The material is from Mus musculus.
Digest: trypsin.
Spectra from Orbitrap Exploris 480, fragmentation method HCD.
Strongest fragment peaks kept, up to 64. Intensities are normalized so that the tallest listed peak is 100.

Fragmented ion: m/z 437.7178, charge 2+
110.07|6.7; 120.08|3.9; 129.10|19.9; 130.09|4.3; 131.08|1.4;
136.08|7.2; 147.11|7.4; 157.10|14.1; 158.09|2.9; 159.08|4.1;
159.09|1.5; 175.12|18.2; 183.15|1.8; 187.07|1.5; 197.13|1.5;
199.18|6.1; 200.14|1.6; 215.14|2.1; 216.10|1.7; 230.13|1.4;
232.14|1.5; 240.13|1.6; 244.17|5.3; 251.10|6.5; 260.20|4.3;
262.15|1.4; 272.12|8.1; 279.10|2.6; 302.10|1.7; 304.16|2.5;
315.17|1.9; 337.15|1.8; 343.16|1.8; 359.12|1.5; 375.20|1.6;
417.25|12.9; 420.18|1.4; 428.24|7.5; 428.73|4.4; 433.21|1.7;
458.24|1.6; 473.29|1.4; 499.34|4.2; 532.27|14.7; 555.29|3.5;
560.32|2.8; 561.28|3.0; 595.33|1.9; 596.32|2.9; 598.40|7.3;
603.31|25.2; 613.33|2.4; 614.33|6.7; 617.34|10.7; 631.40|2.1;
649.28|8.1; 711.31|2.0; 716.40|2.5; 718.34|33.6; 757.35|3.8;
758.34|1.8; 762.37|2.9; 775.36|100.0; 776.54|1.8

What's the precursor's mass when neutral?
Result 873.421 Da; calc: (m/z − 1.00728) × 2.

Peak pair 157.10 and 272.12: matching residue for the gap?
That is a gap of 115.02, so it matches aspartate (D) (residue mass 115.03).

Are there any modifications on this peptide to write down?
No.

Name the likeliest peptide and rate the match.
1) VGDADLER (99%)

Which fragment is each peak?
775.36: y7; 718.34: y6; 603.31: y5; 129.10: a2; 175.12: y1; 532.27: y4; 157.10: b2; 417.25: y3; 272.12: b3; 159.08: int. DA-CO; 757.35: y7-H2O; 158.09: y1-NH3; 304.16: y2; 315.17: a4; 758.34: y7-NH3; 343.16: b4; 302.10: int. DAD; 187.07: int. DA; 359.12: int. GDAD

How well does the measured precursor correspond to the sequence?
Theoretical m/z = 437.7169, thus error = +2.1 ppm.